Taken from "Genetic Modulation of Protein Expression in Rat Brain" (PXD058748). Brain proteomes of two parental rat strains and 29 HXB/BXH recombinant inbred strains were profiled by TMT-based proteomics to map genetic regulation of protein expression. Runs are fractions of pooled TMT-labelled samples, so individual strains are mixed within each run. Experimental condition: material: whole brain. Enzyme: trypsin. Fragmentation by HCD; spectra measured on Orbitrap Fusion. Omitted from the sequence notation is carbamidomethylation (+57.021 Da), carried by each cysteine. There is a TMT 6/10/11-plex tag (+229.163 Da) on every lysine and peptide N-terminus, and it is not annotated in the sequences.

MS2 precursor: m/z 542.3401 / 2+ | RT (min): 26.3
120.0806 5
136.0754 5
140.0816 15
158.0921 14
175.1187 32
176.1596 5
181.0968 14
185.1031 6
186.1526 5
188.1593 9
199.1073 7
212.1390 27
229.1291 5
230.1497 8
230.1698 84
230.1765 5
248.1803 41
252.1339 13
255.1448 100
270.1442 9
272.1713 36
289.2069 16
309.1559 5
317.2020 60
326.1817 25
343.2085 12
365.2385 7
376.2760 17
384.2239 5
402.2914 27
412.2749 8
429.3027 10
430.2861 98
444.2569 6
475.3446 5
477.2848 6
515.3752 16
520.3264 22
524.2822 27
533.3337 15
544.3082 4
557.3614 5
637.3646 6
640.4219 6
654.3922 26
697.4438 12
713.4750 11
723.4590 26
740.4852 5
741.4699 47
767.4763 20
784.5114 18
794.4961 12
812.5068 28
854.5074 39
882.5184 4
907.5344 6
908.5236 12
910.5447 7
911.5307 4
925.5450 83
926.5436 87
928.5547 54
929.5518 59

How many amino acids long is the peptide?
Its length is 8 residues.

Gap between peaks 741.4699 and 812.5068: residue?
Gap of 71.0369 observed, consistent with residue mass 71.0371 for alanine (A).

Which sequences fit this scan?
SILPTAPR
Match probability: 98%

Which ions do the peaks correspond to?
255.1448 (y2-NH3); 430.2861 (b2); 230.1698 (whole tag); 317.2020 (b1); 741.4699 (b5); 272.1713 (y2); 175.1187 (y1); 812.5068 (b6); 524.2822 (y5-NH3); 402.2914 (a2); 723.4590 (b5-H2O); 654.3922 (y6); 326.1817 (y3-NH3); 767.4763 (y7); 784.5114 (a6); 515.3752 (a3); 289.2069 (a1); 533.3337 (parent-H2O++); 181.0968 (internal-PT-H2O); 158.0921 (y1-NH3); 252.1339 (internal-PTA-H2O); 794.4961 (b6-H2O); 343.2085 (y3); 713.4750 (a5); 270.1442 (internal-PTA); 412.2749 (b2-H2O); 199.1073 (internal-PT); 444.2569 (y4); 640.4219 (b4); 637.3646 (y6-NH3)

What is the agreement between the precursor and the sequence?
The m/z calculates to 542.3398, so the error is +0.5 ppm.